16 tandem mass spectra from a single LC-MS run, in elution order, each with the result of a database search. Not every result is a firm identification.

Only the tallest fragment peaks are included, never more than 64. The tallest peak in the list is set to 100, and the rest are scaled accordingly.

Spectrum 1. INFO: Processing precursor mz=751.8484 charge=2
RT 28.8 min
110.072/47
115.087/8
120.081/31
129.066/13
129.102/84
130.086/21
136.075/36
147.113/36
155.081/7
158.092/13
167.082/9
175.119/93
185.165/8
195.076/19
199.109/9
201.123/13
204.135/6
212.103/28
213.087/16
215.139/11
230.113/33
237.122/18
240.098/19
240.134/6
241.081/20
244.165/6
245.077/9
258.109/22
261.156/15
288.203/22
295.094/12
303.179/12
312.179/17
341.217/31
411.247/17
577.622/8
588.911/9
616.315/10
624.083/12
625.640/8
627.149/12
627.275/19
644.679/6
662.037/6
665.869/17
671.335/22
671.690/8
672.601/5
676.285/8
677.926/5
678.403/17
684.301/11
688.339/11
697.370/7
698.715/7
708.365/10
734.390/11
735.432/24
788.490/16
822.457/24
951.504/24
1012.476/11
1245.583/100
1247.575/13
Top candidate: unassigned

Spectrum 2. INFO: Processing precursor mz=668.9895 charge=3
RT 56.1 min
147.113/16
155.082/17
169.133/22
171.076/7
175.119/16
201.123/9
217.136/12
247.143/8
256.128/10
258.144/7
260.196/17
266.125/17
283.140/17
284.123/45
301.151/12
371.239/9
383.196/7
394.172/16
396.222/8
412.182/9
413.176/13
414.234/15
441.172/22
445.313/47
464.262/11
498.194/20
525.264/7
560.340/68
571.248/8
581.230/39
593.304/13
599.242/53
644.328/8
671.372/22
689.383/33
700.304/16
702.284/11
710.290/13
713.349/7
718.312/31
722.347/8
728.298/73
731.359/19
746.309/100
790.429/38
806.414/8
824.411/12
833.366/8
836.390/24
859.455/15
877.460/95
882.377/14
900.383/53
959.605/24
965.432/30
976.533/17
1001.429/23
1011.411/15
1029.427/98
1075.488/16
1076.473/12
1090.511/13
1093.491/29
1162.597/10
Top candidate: unidentified

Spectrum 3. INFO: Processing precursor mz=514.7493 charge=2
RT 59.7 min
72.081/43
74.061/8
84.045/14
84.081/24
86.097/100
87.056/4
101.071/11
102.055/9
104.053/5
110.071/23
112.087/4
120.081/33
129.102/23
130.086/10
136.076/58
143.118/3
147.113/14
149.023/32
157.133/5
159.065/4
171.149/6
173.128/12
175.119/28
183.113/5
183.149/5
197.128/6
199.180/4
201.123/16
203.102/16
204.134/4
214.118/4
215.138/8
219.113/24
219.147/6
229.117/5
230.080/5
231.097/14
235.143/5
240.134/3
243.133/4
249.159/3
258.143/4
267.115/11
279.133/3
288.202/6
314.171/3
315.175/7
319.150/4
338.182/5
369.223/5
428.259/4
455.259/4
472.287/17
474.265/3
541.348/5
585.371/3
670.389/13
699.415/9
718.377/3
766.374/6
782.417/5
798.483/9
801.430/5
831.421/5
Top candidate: no peptide assigned

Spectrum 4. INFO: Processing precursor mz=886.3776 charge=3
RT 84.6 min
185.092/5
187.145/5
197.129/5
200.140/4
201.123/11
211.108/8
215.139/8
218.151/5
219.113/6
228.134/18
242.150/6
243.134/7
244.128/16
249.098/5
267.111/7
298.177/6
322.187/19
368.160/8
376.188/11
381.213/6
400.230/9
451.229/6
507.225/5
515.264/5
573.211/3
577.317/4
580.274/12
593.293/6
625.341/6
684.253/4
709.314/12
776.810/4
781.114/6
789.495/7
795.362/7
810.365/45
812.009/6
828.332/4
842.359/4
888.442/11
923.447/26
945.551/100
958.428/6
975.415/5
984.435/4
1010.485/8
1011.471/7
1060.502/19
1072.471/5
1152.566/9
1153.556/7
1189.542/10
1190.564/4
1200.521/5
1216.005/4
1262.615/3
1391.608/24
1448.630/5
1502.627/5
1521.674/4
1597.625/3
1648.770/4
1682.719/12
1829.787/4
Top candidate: RM[Oxidation]GYHHQSNAHFHENSDSTGSNK
Match confidence: about even, 60%
Also possible: something unlisted, about even, 40%
Annotation: b13 2+ at 810.365, y2-NH3 at 244.128, y8 at 795.362, y6 at 593.293, b8 2+ at 507.225, b16 2+ at 975.415

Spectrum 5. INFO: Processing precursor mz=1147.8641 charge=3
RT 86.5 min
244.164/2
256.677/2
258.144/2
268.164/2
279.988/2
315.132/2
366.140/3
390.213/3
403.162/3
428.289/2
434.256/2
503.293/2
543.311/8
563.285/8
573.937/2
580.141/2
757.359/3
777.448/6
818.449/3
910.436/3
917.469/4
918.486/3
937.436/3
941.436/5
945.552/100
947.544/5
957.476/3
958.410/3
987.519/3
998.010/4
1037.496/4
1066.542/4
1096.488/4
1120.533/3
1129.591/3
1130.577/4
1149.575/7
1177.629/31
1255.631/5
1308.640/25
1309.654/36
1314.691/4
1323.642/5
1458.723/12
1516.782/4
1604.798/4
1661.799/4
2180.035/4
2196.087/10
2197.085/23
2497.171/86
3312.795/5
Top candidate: no confident match

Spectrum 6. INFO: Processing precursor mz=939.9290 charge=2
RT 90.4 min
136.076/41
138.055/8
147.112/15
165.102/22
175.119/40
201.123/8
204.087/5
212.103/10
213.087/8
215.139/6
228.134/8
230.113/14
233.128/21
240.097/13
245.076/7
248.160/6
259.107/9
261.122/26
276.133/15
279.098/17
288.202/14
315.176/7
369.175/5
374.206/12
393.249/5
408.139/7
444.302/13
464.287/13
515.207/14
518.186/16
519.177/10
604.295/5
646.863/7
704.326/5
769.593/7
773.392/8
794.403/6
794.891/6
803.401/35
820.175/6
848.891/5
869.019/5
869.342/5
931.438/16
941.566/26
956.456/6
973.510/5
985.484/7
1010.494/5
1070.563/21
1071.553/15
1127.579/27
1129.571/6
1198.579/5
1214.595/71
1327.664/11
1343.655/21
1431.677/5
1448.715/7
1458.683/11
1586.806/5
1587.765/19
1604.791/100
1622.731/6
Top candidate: unidentified

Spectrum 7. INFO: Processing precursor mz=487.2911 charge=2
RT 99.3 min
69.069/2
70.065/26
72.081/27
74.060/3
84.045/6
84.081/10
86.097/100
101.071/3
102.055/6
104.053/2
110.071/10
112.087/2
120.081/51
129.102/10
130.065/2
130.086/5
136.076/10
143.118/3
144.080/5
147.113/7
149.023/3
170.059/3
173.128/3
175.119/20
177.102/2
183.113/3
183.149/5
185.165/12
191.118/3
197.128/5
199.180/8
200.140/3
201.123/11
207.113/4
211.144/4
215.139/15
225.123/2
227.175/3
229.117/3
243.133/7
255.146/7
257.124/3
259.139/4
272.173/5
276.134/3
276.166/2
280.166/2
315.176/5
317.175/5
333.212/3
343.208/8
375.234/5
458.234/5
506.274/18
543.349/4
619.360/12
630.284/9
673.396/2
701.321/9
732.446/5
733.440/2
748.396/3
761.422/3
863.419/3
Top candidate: LQLLSFPR
Match confidence: more likely than not, 65%
Also possible: something unlisted, less likely, 35%
Annotation: imm. L/I at 86.097, imm. F at 120.081, imm. P at 70.065, y1 at 175.119, y4 at 506.274, y5 at 619.360, internal-LS at 201.123, internal-LL-CO at 199.180, y2-NH3 at 255.146, imm. Q-NH3 at 84.045, y6 at 732.446, y2 at 272.173, internal-LL at 227.175, imm. Q at 101.071, internal-LS-H2O at 183.113, internal-LS-CO at 173.128, imm. R-NH3 at 112.087, b2-NH3 at 225.123

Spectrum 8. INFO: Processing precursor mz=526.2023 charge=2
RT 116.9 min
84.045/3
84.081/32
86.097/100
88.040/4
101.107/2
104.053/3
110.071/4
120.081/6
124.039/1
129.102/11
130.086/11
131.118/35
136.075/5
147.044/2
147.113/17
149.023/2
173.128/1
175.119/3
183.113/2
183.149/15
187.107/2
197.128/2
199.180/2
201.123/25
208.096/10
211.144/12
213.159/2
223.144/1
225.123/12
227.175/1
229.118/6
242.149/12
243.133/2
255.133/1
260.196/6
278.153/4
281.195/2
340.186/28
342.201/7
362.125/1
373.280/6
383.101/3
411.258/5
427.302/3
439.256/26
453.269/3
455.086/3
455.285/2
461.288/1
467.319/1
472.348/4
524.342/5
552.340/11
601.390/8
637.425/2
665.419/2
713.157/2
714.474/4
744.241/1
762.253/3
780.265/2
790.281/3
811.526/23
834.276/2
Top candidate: no confident match

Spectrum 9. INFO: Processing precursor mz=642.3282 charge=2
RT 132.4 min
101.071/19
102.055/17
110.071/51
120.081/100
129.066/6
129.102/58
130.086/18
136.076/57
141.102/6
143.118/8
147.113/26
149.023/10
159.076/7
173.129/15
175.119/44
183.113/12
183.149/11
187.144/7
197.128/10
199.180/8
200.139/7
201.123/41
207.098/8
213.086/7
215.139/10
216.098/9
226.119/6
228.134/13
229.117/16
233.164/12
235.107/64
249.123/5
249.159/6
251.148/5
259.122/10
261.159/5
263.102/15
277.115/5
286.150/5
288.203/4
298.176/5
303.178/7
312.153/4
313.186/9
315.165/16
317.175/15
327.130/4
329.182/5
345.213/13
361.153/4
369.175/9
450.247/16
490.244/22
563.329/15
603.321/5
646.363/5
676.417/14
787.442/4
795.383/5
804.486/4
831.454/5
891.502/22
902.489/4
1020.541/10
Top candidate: DFESQLLFQR selected as M+1
Match confidence: highly likely, 90%
Intensity explained: 37%
Annotation: imm. F at 120.081, a2 at 235.107, y1 at 175.119, y7 at 891.502, imm. Q at 101.071, imm. E at 102.055, y3 at 450.247, b2 at 263.102, y4 at 563.329, y5 at 676.417, y8 at 1020.541, y2 at 303.178, internal-SQL at 329.182, y2-NH3 at 286.150, y6-NH3 at 787.442

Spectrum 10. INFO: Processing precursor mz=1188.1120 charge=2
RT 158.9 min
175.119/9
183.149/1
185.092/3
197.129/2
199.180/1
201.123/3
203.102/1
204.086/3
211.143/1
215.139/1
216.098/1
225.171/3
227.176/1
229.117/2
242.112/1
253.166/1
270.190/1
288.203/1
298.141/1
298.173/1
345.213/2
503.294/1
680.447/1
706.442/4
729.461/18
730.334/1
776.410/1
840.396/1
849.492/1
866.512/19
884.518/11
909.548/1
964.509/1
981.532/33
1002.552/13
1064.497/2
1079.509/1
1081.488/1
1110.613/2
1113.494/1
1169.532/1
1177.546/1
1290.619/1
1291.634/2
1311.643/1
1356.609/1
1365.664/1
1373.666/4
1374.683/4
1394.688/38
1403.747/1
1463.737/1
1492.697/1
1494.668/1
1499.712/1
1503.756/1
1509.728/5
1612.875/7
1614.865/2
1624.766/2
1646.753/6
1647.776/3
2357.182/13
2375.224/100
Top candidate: unidentified

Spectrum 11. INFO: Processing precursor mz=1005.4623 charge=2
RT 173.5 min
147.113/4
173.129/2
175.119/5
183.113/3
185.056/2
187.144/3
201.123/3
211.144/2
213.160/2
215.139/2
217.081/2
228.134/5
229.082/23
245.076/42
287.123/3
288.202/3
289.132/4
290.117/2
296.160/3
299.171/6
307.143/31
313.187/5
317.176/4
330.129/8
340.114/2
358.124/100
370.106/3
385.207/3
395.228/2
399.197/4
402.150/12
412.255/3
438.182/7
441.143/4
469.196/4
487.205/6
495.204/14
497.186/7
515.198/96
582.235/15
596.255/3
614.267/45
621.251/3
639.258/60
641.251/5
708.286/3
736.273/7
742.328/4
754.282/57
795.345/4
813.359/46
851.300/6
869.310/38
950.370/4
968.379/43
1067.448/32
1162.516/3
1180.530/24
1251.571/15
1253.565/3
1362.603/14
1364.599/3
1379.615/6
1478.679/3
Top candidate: MAEEDVAALVIDNGSGMC[Carbamidomethyl]K
Match confidence: about even, 50%
Also possible: something unlisted, about even, 50%
Annotation: y6 at 639.258, y2 at 307.143, y5 at 582.235, y4 at 495.204, y7-NH3 at 736.273, y3 at 438.182, y8-NH3 at 851.300, y1 at 147.113, y2-H2O at 289.132, y6-H2O at 621.251, y2-NH3 at 290.117

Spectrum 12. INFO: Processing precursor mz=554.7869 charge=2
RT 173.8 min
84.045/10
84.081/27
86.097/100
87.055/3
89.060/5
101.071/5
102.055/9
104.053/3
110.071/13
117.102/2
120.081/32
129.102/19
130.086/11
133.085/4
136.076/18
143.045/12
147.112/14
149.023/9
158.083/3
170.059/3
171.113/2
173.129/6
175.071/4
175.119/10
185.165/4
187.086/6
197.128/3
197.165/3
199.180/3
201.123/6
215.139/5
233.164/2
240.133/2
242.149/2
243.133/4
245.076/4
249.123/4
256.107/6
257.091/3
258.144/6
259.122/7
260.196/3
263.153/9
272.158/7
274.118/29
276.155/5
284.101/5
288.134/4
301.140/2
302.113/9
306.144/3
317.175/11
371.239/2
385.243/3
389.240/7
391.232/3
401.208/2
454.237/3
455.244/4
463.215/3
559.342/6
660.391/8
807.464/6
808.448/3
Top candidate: WDKC[Carbamidomethyl]KMIK
Match confidence: about even, 60%
Also possible: something unlisted, about even, 40%
Annotation: imm. L/I at 86.097, a2 at 274.118, imm. K-NH3 at 84.081, y1-H2O at 129.102, y1 at 147.112, y1-NH3 at 130.086, b2 at 302.113, b2-H2O at 284.101, y2 at 260.196, y3 at 391.232, imm. M at 104.053

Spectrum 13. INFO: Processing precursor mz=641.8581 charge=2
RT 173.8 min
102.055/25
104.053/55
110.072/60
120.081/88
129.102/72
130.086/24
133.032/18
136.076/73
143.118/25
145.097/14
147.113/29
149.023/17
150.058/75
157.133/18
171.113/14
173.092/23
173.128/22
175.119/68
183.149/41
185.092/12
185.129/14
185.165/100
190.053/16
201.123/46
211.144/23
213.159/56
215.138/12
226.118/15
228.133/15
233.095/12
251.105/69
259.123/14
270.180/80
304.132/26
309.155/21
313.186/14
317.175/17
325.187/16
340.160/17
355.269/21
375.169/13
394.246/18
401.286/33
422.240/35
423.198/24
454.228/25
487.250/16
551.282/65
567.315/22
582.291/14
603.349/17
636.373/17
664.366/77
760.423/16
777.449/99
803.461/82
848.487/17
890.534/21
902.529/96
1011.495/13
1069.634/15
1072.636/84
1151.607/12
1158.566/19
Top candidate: GISPAPIWSNIK
Match confidence: about even, 45%
Also possible: something unlisted, about even, 55%
Annotation: y1-H2O at 129.102, y1 at 147.113, a2 at 143.118, y1-NH3 at 130.086, b7 at 636.373, y6 at 760.423, b2 at 171.113

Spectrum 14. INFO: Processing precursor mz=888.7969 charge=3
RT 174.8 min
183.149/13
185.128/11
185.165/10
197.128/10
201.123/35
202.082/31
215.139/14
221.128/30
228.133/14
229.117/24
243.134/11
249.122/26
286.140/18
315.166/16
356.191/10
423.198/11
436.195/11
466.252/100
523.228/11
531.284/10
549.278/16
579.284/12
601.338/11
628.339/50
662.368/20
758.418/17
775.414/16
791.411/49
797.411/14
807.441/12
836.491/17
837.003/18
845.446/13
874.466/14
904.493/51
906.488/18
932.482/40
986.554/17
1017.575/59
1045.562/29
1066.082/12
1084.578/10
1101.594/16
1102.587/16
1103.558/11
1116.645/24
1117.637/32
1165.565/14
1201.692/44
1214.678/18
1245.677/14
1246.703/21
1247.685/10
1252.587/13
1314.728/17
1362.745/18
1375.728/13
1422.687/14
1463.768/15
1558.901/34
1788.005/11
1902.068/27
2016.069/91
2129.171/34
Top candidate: EVLDNIIDWVVLKSDPKEYSSSK
Match confidence: less likely, 30%
Also possible: something unlisted, more likely than not, 70%
Annotation: a2 at 201.123, b2 at 229.117, y5 2+ at 286.140, y14-NH3 2+ at 775.414

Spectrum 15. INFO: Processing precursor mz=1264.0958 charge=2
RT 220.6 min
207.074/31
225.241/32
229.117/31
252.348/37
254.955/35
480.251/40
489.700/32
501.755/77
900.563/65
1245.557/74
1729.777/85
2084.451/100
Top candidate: unidentified

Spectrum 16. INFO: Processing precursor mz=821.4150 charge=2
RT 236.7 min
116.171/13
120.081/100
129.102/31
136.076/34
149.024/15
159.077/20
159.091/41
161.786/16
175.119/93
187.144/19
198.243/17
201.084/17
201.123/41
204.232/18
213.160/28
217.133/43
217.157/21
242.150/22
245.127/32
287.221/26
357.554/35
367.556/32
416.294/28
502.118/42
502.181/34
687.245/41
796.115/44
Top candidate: unassigned

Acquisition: In terms of species, the sample is from Schistosoma mansoni. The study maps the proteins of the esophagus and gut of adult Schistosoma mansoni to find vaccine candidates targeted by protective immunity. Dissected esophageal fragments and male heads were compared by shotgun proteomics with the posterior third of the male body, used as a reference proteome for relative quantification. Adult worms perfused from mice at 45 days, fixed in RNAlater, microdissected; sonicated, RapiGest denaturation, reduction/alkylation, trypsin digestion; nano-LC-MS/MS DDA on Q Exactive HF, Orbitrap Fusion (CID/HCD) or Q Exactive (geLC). Sample details: material: male posterior third (back end); time: adult, 45 days after mouse infection; sex: male. The proteins had been digested by trypsin.